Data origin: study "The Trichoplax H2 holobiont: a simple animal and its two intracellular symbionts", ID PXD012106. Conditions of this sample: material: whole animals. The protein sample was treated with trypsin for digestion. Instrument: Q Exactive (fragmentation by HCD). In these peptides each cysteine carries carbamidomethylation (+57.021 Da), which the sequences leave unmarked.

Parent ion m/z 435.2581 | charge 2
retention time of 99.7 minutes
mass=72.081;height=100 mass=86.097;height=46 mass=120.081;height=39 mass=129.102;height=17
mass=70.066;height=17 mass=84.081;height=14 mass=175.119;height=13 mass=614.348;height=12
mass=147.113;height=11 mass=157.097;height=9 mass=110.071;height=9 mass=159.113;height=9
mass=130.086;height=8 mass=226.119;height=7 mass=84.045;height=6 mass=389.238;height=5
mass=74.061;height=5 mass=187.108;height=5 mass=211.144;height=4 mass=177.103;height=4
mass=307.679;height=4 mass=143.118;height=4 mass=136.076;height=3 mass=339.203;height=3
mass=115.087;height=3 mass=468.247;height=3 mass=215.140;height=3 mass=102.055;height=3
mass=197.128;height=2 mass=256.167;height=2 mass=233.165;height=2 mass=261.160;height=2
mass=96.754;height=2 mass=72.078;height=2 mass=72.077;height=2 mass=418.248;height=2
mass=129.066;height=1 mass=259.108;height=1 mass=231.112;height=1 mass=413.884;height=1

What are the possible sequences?
  VGVPQLEK, very likely, 85%
  another sequence or form, long shot, 15%

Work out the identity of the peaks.
70.07  Imm-P
72.08  Imm-V
84.05  Imm-E-H2O
84.08  Imm-K-NH3
86.10  Imm-L/I
102.06  Imm-E
129.10  a2
130.09  y1-NH3
147.11  y1
157.10  b2
197.13  internal VP
226.12  internal PQ
256.17  b3
307.68  y5++
339.20  internal PQL
389.24  y3
468.25  internal PQLE
614.35  y5

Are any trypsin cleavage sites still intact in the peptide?
None present.

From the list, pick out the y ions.
y1, y3 and y5.

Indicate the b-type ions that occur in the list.
b2 and b3.